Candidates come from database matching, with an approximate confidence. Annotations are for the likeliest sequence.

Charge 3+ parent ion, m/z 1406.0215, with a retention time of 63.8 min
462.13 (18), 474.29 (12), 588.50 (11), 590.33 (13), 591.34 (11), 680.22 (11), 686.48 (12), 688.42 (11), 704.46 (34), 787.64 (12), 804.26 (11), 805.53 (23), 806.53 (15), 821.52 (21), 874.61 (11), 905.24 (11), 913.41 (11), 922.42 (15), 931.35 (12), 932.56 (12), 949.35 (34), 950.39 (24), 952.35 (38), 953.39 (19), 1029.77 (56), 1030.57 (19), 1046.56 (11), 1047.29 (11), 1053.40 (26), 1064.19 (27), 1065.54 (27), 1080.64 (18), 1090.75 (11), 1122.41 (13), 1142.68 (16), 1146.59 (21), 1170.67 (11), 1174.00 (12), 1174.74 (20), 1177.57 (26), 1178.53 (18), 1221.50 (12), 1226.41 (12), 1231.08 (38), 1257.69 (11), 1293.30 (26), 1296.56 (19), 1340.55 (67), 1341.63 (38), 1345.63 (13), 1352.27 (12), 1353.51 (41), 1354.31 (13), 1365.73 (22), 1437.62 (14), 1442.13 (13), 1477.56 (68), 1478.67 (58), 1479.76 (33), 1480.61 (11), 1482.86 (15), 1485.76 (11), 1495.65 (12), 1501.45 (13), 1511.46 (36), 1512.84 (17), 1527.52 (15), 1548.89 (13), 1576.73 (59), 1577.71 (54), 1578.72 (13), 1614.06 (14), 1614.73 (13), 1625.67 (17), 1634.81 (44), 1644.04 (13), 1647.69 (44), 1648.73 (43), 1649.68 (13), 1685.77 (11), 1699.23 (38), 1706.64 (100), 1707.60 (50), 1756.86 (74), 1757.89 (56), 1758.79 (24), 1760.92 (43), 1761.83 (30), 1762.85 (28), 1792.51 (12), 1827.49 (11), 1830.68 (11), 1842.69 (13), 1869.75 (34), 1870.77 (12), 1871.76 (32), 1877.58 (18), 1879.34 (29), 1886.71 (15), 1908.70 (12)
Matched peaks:
y3	462.13
y4	590.33
y7	949.35
y9	1177.57
y10	1340.55
y11	1477.56
y13	1647.69
y14	1760.92
y20++	1174.00
y21++	1231.08
y22++	1296.56
y23++	1353.51
y28++	1614.06
y30++	1706.64
b6	704.46
b7	805.53
b10	1046.56
b15	1625.67
b17	1869.75
b30++	1634.81
b31++	1699.23
y7-H2O	931.35
b4-H2O	474.29
b19++ or y17++	1029.77
y12 or b29++	1576.73
y31++ or b16	1756.86
b7 M+1	806.53
y7 M+1	950.39
y9 M+1	1178.53
y10 M+1	1341.63
y11 M+1	1478.67
y13 M+1	1648.73
y14 M+1	1761.83
b17 M+1	1870.77
Top candidate: LKHLIVTPSGC(triox)GEQNMIGMTPTVIAVHYLDETEQWEK, medium

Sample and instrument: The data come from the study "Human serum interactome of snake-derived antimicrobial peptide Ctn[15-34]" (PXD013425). In terms of species, the sample is from Homo sapiens. Digestion was done with trypsin. Acquisition: CID on LTQ Orbitrap Velos. Fragments were measured at unit resolution, so match them within 0.5 m/z.